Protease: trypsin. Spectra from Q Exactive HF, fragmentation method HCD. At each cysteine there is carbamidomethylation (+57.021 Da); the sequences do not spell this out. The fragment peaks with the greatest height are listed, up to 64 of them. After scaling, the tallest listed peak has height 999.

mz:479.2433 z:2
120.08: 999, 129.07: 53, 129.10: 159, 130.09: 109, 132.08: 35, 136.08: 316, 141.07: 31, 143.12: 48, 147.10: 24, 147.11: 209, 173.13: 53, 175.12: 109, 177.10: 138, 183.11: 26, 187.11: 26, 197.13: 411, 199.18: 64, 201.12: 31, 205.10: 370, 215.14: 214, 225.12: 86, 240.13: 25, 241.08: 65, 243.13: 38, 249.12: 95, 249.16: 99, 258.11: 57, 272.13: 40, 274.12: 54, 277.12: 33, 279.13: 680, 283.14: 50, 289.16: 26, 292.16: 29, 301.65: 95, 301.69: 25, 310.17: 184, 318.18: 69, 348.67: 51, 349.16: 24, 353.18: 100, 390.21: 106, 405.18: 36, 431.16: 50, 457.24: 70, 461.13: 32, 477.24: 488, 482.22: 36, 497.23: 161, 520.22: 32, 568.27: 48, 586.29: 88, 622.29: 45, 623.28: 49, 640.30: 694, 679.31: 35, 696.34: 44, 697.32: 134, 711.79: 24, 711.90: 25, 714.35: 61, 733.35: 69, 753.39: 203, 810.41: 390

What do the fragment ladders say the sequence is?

Taking the precursor at m/z 479.2433 with its charge of 2+, we get a neutral mass of 956.472 Da.

The y-ion series, read from the C-terminus, with a start of 19.018 (water plus a proton):
y1 175.12: +156.10 = R
y2 289.16: +114.04 = N
y3 390.21: +101.05 = T
y4 477.24: +87.03 = S
y5 640.30: +163.06 = Y
y6 753.39: +113.09 = L/I
y7 810.41: +57.02 = G
MH+ exceeds the last y ion by 147.07, corresponding to F

Reading the b ions from the N-terminus, with a proton (1.007) as the start:
b2 205.10: +204.09 = a gap (could be F + G, in either order)
b3 318.18: +113.08 = L/I
b5 568.27: +250.09 = a gap (could be S + Y, in either order)
From: last b ion; to: whole peptide (MH+ - H2O); difference: 371.20 = residues left unassigned

FGLYSTNR is the matched peptide, and its calculated mass is 956.472 Da. Telling L from I takes more than these masses.

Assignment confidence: very high, 99%
Explained peaks: y1 175.12; y2 289.16; y3 390.21; y4 477.24; y5 640.30; y6 753.39; y7 810.41; b2 205.10; b3 318.18; b5 568.27; y2-NH3 272.13; y5-H2O 622.29; y5-NH3 623.28; a2 177.10; F immonium 120.08; Y immonium 136.08